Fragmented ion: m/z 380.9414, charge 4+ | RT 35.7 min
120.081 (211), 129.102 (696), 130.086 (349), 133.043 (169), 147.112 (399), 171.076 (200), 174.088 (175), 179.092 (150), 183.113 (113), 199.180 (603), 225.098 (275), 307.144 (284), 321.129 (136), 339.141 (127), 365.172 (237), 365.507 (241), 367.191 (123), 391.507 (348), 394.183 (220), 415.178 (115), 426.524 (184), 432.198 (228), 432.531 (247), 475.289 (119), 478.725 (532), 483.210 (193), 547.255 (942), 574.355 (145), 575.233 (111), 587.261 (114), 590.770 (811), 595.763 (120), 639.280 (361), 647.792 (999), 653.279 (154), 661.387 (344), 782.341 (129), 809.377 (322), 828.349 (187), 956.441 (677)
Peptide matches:
  LINSHFQRSMC[+57.0215]K 0.99
Modified residues: carbamidomethylation on C11 | Cleavages seen: 7 of 11 | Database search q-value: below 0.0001
Ion assignments: 147.112 -> y(1) | 307.144 -> y(2) | 809.377 -> y(6) | 956.441 -> y(7) | 478.725 -> y(7)^2+ | 547.255 -> y(8)^2+ | 365.172 -> y(8)^3+ | 590.770 -> y(9)^2+ | 394.183 -> y(9)^3+ | 647.792 -> y(10)^2+ | 432.198 -> y(10)^3+ | 129.102 -> y(1)-H2O | 130.086 -> y(1)-NH3 | 639.280 -> y(10)-NH3^2+ | 199.180 -> a(2) | 225.098 -> internal SH | 321.129 -> internal NSH-H2O | 339.141 -> internal NSH | 120.081 -> imm. F | 133.043 -> imm. C(cam) | 365.507 -> y(8)^3+ isotope | 432.531 -> y(10)^3+ isotope

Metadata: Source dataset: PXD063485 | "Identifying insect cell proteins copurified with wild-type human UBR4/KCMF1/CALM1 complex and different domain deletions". Origin (species): Trichoplusia ni. Digestion protease: trypsin. Instrument = Orbitrap Exploris 480; fragmentation = HCD.